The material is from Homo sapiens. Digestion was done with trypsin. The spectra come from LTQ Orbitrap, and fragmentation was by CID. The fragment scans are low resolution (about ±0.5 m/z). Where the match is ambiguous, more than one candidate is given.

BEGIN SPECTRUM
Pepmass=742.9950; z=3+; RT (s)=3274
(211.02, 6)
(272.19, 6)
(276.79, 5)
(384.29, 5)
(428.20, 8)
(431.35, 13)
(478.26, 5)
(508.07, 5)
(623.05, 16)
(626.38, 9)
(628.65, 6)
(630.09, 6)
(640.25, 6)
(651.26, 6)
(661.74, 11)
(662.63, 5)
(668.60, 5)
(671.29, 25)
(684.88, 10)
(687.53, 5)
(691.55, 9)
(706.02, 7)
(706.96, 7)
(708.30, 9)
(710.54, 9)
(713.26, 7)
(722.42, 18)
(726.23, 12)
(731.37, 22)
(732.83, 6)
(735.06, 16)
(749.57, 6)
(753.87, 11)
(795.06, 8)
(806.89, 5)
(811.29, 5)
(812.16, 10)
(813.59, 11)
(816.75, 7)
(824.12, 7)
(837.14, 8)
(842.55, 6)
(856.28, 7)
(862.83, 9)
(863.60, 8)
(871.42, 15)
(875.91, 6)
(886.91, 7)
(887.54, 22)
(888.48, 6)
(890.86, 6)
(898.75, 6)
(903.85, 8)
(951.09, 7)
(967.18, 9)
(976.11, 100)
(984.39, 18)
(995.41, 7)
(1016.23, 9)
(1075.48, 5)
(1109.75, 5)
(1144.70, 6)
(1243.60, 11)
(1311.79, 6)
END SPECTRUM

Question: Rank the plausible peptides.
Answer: YIPEVEGVEQVM[Oxidation]DDESDEK, confident, 99%

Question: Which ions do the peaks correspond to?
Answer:
976.11  y17²⁺
731.37  b6
887.54  b8
722.42  y6
984.39  y8
813.59  y14²⁺
661.74  y11-H2O²⁺
1243.60  b11
862.83  y15²⁺
837.14  y7
713.26  b6-H2O
888.48  b8 M+1
1144.70  b10
478.26  y4

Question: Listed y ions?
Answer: y4, y6, y7, y8, y14, y15 and y17.